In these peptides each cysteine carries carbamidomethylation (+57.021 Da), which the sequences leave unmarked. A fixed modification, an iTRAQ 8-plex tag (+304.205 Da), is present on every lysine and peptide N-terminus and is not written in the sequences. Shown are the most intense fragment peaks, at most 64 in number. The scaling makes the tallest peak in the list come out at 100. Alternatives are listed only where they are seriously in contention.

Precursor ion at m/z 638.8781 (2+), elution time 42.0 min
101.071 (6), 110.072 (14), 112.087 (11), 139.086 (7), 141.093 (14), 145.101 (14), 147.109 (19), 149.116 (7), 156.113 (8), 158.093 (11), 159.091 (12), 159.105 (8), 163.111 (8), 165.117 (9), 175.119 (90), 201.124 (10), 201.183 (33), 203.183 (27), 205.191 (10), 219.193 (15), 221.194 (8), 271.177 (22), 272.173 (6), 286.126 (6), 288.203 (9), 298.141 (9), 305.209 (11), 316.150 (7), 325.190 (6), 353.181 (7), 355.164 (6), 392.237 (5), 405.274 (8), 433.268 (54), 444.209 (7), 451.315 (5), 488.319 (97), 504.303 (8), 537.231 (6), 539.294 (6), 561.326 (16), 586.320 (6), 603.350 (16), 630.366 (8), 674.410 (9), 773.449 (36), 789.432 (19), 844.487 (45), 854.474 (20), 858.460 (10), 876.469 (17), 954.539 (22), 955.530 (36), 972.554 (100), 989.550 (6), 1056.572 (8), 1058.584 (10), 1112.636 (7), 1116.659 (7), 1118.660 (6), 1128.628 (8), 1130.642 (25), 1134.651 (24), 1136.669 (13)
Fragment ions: 175.119 is y1 +R; 288.203 is y2 +L; 488.319 is y4 +SL; 603.350 is y5 +D; 773.449 is y7 +GI; 844.487 is y8 +A; 433.268 is b1 +Q; 504.303 is b2 +A; 561.326 is b3 +G; 674.410 is b4 +I; 789.432 is b5 +D; 876.469 is b6 +S; 989.550 is b7 +L; 158.093 is y1-NH3; 271.177 is y2-NH3; 586.320 is y5-NH3; 858.460 is b6-H2O; 405.274 is a1; 630.366 is prec-NH3(2+); 201.124 is internal SL; 316.150 is internal IDS; 101.071 is immonium Q; 112.087 is immonium R-NH3; 305.209 is tag ion
Peptide call: QAGIDSLLR
Chance of being right: 99%
Modified residues: only the fixed ones
Molecular formula: C48[13C]7H97N16[15N]O17
Explained intensity: 48%
Bond coverage: 8 of 8
From protein: Trafficking protein particle complex subunit 4 (TRAPPC4, A0A8C2RAH0)
Location: 163-171
Observed mass: 1275.742 Da
Order taken from the database: none

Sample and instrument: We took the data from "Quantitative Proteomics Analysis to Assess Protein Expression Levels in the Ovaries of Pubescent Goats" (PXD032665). This one is from Capra hircus. Recorded for this sample: strain: Anhui white goat; material: ovary; itraq mix: prepubertal and pubertal ovaries. Digestion protease: trypsin. Recorded on Q Exactive HF.